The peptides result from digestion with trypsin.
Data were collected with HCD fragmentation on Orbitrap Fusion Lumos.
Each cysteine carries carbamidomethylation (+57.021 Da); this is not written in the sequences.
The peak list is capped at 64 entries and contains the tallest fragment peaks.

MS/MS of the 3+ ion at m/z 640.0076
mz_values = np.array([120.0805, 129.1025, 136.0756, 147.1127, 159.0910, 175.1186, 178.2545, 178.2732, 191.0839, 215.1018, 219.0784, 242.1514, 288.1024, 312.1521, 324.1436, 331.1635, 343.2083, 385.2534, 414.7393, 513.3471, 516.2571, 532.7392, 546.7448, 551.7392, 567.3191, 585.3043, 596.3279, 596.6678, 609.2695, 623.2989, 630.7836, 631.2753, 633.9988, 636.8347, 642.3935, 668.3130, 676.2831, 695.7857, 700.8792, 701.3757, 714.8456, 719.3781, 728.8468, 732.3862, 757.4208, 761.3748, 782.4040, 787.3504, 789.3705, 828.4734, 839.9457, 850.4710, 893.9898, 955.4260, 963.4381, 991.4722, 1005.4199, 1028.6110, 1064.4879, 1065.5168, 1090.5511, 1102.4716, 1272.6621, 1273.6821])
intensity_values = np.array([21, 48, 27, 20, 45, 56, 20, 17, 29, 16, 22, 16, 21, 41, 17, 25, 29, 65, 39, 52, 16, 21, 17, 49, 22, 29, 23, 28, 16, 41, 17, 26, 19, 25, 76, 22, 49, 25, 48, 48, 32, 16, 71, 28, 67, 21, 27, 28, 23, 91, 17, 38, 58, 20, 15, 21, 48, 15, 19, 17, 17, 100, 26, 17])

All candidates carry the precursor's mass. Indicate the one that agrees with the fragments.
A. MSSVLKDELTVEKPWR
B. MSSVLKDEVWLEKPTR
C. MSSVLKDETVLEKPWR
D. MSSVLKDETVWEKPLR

D: MSSVLKDETVWEKPLR. Count the b and y ions that match: 9 for A, 9 for B, 13 for C and 16 for D.

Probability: 99%
Fragment matches:
159.09  Imm-W
175.12  y1
191.08  a2
219.08  b2
288.10  b3-H2O
385.25  y3
414.74  y6(2+)
513.35  y4
567.32  y14(3+)
596.33  y15(3+)
596.67  y15(3+) iso1
634.00  precursor-H2O(3+)
636.83  y10(2+)
642.39  y5
700.88  y11(2+)
701.38  y11(2+) iso1
757.42  y12(2+)
761.37  b7
828.47  y6
850.47  y14(2+)
893.99  y15(2+)
991.47  b9
1090.55  b10
1272.66  y10